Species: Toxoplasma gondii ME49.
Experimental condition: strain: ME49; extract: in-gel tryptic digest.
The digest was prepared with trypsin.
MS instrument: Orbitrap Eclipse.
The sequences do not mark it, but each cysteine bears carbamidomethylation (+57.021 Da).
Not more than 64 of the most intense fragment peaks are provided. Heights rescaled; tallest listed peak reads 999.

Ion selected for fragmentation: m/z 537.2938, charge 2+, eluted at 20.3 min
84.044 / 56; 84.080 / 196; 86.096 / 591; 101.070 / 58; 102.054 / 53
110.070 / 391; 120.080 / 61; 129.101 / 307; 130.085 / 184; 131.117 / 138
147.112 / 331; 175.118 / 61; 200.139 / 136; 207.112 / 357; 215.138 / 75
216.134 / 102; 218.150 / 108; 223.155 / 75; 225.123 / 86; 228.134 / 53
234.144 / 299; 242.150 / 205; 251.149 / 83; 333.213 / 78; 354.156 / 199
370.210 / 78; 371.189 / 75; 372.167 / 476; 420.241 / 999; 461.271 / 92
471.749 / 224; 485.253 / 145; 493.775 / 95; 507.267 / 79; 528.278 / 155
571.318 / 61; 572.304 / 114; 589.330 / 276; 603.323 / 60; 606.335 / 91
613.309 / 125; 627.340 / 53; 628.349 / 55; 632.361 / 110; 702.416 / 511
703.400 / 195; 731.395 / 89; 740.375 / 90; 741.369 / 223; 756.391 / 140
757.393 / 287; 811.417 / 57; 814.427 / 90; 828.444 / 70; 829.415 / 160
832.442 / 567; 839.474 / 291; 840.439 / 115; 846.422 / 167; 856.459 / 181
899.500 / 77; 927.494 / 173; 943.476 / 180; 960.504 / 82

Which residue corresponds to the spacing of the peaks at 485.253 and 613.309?
Taking the difference yields 128.056, in agreement with glutamine (Q), residue mass 128.059.

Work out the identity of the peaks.
84.044 Imm-Q-17
84.080 Imm-K-17
86.096 Imm-L/I
101.070 Imm-Q
110.070 Imm-H
120.080 Imm-F
129.101 y1-18
130.085 y1-17
147.112 y1
200.139 int(QV-28)
207.112 a2
216.134 y2-18
223.155 int(HI-28)
228.134 int(QV)
234.144 y2
242.150 int(IQ)
251.149 int(HI)
333.213 y3
354.156 b3-18
370.210 int(IQQ)
371.189 b6^2
372.167 b3
420.241 y7^2
461.271 y4
485.253 b4
493.775 y8^2
507.267 int(HIQQ)
571.318 y5-18
572.304 y5-17
589.330 y5
613.309 b5
702.416 y6
741.369 b6
839.474 y7
840.439 b7

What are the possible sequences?
SFHIQQVSK, probability 0.90

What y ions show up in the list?
y1, y2, y3, y4, y5, y6, y7 and y8.

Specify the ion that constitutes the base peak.
The m/z 420.241 peak is y7^2, meaning the last 7 residues (HIQQVSK), charge 2+.